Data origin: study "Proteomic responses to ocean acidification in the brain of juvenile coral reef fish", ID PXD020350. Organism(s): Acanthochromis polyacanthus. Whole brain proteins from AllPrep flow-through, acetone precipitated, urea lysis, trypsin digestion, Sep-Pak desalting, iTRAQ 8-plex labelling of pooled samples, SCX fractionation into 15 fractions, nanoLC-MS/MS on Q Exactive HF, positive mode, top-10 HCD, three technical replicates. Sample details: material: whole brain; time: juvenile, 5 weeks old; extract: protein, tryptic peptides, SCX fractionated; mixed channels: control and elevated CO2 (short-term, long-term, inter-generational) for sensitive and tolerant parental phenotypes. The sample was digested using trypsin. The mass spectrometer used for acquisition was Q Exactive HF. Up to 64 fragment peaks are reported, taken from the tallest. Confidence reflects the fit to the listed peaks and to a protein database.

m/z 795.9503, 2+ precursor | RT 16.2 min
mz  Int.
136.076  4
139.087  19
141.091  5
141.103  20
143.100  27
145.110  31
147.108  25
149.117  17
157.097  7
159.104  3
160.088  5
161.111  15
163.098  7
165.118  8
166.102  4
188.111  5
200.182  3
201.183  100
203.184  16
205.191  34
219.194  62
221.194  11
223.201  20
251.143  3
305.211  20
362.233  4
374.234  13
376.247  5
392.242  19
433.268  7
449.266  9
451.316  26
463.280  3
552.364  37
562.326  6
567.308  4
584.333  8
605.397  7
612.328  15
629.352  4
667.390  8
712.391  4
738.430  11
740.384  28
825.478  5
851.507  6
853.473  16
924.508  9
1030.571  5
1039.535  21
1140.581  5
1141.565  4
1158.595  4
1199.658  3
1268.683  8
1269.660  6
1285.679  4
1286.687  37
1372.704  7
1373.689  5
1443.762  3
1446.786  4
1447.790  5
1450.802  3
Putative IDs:
#1 [iTRAQ8plex]-SGYQLADTK[iTRAQ8plex] [99%]
PTMs: an iTRAQ 8-plex tag on the N-terminus and an iTRAQ 8-plex tag on K9
Molecular formula: C56[13C]14H115N17[15N]2O22
Intensity explained: 30%
Organism: Acanthochromis polyacanthus
Measured neutral mass: 1589.886 Da
Order not shown by the fragments: none
Peak identities:
y1	451.316
y2	552.364
y3	667.390
y4	738.430
y5	851.507
y8	1199.658
b1	392.242
b2	449.266
b3	612.328
b4	740.384
b5	853.473
b6	924.508
b7	1039.535
b8	1140.581
a3	584.333
a4	712.391
a5	825.478
imm. Y	136.076
tag ion	305.211